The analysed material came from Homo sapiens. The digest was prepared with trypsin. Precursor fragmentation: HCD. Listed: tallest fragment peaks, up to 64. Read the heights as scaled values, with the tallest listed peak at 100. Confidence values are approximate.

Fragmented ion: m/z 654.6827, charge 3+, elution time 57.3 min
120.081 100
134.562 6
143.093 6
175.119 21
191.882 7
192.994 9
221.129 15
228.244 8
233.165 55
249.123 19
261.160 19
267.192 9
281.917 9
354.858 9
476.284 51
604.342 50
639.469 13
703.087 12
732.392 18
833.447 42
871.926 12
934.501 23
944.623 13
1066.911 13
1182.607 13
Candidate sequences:
- LFTASLFTFTTQQTSLR: 0.99
Modified residues: none
Theoretical neutral mass: 1961.0258 Da
Precursor error: +0.2 ppm
Share of listed intensity explained: 77%
Bond coverage: 8 of 16
Taxon: Homo sapiens
Ion assignments: 120.081 is F immonium, 175.119 is y1, 221.129 is int(FT-CO), 233.165 is a2, 249.123 is int(FT), 261.160 is b2, 476.284 is y4, 604.342 is y5, 732.392 is y6, 833.447 is y7, 934.501 is y8, 1182.607 is y10